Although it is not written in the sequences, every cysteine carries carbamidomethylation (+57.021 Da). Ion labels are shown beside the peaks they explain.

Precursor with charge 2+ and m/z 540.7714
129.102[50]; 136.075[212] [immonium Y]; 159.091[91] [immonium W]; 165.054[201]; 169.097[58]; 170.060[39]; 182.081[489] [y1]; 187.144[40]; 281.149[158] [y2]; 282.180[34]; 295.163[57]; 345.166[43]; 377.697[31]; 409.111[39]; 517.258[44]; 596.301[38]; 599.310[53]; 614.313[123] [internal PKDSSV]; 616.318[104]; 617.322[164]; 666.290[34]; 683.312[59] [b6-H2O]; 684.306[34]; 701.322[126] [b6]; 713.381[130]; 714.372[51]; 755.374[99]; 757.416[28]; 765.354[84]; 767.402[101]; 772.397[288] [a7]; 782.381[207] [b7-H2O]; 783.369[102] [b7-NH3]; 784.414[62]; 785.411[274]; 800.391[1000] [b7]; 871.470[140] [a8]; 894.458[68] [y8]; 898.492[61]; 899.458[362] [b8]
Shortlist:
1. WPKDSSVVY: 99%
Modifications: none
Elemental formula: C51H73N11O15
Calculated mass: 1079.5288 Da
Precursor error: -0.5 ppm
Precursor neutral mass: 1079.528 Da
Order not shown by the fragments: P2-S6

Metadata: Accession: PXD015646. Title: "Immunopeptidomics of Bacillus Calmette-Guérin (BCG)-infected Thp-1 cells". Conditions of this sample: organism: Homo sapiens infected with Mycobacterium bovis BCG; strain: THP-1; material: macrophage-like cells (PMA-differentiated); treatment: infection with BCG-GFP; extract: HLA class I-bound peptides (W6/32 immunoprecipitation); fraction: pooled odd HPLC fractions. Digestion enzyme: none used. Acquisition instrument: Orbitrap Fusion Lumos.